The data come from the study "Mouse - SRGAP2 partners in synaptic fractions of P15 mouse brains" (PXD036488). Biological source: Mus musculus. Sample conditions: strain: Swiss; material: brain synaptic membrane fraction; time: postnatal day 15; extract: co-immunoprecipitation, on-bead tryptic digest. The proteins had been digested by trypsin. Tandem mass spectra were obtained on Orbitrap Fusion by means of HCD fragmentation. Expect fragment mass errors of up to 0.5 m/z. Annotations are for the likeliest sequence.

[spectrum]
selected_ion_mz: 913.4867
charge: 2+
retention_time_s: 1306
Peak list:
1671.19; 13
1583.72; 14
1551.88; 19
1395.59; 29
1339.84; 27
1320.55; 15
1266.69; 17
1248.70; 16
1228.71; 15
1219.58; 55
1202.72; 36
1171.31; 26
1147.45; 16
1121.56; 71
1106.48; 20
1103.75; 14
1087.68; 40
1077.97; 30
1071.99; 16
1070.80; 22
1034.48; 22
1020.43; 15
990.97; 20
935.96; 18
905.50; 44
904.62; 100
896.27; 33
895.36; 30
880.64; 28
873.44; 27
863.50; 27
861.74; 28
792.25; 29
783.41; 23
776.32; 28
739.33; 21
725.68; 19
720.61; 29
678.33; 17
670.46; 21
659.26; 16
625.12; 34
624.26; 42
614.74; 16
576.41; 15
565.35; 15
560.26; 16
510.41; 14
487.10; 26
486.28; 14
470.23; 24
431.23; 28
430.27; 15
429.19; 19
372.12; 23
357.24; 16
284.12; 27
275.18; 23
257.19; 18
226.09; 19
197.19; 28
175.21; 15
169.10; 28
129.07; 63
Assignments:
| m/z | ion |
|---|---|
| 275.18 | y2 |
| 431.23 | y4 |
| 560.26 | y5 |
| 659.26 | y6 |
| 873.44 | y8 |
| 1087.68 | y10 |
| 1202.72 | y11 |
| 1339.84 | y12 |
| 670.46 | y12(2+) |
| 1583.72 | y14 |
| 372.12 | b3 |
| 487.10 | b4 |
| 624.26 | b5 |
| 739.33 | b6 |
| 1266.69 | b11 |
| 1395.59 | b12 |
| 1551.88 | b14 |
| 129.07 | y1-H2O |
| 257.19 | y2-H2O |
| 357.24 | y3-NH3 |
| 226.09 | b2-NH3 |
| 470.23 | b4-NH3 |
| 1248.70 | b11-H2O |
| 904.62 | precursor-H2O(2+) |
Rank 1: NKEDHDTLTLVEGVKK - 0.99
Formula: C78H132N22O28
Intensity explained: 41%
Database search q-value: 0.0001
From protein: Storkhead-box protein 2 (Stox2, Q499E5)
Residues: 620-635
Neutral mass: 1824.959 Da